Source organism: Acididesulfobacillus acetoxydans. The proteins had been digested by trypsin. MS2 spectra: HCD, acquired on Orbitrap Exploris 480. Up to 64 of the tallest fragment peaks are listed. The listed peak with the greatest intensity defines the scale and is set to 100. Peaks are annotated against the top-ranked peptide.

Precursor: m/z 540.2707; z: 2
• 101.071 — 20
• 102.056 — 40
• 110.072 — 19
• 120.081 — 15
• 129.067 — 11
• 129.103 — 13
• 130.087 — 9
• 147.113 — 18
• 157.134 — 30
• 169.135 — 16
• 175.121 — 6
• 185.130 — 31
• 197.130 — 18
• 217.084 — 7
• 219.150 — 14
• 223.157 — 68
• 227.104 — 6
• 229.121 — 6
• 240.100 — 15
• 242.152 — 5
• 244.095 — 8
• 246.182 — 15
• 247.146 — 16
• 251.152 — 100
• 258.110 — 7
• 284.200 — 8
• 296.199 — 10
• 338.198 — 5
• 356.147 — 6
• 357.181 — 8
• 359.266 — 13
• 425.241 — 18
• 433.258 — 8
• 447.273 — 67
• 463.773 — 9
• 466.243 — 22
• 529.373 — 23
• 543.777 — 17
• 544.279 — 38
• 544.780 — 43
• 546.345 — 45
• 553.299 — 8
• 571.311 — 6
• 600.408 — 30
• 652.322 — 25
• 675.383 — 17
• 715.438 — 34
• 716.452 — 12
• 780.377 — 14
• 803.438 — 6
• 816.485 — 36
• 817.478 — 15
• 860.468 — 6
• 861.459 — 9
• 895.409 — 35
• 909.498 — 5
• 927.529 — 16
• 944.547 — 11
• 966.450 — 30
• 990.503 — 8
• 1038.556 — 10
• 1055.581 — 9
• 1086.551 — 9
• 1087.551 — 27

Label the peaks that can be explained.
mz,ion
175.121,y1
466.243,y4
652.322,y5
780.377,y6
895.409,y7
966.450,y8
185.130,b2
157.134,a2
101.071,imm. Q
120.081,imm. F

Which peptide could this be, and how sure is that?
1. IADQWGFSR (0.99)
Apparently also in the isolation window: HIPVVEQTDAGLLVK, 3+, precursor 540.31. Ions: y1 147.113, y2 246.182, b2 251.152, y3 359.266, b4 447.273, y5 529.373, b5 546.345, y6 600.408, b6 675.383, y7 715.438, y8 816.485, y9 944.547